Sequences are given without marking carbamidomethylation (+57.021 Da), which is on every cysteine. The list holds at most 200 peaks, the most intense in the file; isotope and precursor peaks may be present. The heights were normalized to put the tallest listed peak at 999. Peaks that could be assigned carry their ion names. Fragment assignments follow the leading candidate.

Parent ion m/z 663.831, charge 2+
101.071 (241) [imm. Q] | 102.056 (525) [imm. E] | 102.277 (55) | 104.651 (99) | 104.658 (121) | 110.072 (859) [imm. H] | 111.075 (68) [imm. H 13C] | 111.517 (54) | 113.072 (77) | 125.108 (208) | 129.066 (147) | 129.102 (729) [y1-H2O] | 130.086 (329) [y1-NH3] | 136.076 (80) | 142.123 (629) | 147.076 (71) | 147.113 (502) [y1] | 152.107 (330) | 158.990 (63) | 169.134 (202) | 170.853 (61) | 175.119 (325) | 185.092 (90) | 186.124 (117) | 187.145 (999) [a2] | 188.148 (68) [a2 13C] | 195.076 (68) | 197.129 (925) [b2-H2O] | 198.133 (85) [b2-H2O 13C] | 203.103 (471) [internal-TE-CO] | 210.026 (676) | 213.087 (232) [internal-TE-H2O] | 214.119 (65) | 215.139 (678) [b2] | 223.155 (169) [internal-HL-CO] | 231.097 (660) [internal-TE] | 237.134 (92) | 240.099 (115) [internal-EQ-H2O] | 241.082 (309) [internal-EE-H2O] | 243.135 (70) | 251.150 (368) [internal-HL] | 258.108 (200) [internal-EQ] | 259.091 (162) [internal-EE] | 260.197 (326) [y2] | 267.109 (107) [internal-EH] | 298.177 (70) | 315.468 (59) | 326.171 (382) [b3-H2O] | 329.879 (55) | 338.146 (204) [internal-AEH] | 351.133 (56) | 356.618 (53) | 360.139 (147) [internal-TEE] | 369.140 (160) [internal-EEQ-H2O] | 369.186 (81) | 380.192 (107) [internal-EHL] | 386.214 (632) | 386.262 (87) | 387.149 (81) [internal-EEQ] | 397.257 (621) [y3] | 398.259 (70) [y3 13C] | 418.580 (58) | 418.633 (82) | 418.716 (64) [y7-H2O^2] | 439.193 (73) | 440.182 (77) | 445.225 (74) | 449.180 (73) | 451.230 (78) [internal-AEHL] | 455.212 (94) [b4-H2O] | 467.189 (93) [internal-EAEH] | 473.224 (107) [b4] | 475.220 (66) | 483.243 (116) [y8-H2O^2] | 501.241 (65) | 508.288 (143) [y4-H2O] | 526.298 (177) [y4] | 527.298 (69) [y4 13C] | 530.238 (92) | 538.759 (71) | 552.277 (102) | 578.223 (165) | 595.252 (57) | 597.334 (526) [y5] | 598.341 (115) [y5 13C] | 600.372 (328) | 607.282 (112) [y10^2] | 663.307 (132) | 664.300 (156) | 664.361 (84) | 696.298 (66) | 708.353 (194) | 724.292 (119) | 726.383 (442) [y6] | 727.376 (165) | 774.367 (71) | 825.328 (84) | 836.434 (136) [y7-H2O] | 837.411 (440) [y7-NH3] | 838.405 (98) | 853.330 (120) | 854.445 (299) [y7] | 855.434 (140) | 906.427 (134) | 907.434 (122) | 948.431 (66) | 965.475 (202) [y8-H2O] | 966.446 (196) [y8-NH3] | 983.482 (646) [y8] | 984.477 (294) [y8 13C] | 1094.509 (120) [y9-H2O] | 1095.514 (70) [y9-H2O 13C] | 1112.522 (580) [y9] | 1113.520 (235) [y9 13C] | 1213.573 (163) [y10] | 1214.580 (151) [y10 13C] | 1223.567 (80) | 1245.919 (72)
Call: LTEEQEAEHLK
Conf.: very high
Modified residues: none | Formula: C56H91N15O22 | Calculated monoisotopic mass: 1325.6463 Da | Share of listed intensity explained: 67% | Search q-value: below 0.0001 | Species: Bordetella bronchiseptica | Neutral mass: 1325.647 Da

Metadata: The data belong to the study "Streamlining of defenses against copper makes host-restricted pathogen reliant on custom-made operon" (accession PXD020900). The sample was obtained from Bordetella bronchiseptica. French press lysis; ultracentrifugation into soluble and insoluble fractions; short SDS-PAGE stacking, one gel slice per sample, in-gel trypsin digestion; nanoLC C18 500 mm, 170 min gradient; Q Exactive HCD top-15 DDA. The sample: material: cells; medium: Stainer-Scholte medium. Protein digestion was performed with trypsin. Instrument = Q Exactive.